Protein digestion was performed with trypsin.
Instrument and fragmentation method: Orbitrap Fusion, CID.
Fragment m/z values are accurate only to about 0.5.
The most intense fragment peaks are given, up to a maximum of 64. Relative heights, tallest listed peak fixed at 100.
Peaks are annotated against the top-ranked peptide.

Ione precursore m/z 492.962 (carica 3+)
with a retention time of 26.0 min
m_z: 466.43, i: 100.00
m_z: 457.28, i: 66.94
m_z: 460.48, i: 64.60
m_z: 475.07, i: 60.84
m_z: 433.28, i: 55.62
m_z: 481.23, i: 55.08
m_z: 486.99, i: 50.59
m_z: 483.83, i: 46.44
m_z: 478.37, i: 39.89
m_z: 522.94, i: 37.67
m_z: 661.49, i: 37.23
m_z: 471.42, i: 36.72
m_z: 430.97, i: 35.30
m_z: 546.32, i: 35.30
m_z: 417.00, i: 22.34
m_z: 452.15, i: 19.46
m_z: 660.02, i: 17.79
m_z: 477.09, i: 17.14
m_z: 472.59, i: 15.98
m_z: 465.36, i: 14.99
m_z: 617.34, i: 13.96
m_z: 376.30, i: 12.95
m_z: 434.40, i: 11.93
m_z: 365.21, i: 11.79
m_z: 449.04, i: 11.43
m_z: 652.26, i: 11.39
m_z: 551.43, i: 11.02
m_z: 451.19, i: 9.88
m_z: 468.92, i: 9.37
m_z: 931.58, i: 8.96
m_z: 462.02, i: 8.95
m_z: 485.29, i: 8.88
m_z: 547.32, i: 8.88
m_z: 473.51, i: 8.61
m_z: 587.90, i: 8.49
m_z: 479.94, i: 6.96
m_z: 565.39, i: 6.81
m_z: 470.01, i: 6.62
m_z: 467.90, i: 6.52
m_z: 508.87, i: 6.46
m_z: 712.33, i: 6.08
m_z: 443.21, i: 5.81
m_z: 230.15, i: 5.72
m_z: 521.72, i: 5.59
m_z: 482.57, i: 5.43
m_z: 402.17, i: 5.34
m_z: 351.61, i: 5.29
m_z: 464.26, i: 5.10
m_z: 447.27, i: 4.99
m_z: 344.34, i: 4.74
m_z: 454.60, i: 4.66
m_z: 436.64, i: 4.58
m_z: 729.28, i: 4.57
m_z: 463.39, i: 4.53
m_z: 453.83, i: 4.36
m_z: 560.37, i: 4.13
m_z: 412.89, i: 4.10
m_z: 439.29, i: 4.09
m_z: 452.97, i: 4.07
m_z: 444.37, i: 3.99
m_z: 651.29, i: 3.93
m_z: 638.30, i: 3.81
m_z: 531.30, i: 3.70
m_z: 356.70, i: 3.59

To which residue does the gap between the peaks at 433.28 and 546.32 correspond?
The step is 113.04; leucine or isoleucine (L/I) has residue mass 113.08 and matches it.

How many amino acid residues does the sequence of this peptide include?
10 residues long.

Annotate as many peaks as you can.
m/z 376.30: y1 +K[+229.1629]
m/z 433.28: y2 +G
m/z 546.32: y3 +L
m/z 617.34: y4 +A
m/z 475.07: y7 2+ +SNM
m/z 457.28: b2 +[+229.1629]-RA
m/z 729.28: b5 +ASN
m/z 365.21: b5 2+
m/z 430.97: b6 2+ +M
m/z 931.58: b7 +A
m/z 466.43: b7 2+
m/z 522.94: b8 2+ +L
m/z 551.43: b9 2+ +G
m/z 439.29: b2-H2O
m/z 712.33: b5-NH3
m/z 486.99: prec-H2O 3+
m/z 434.40: y2 M+1
m/z 547.32: y3 M+1

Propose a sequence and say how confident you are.
#1 [+229.1629]-RAASNMALGK[+229.1629], probability 0.99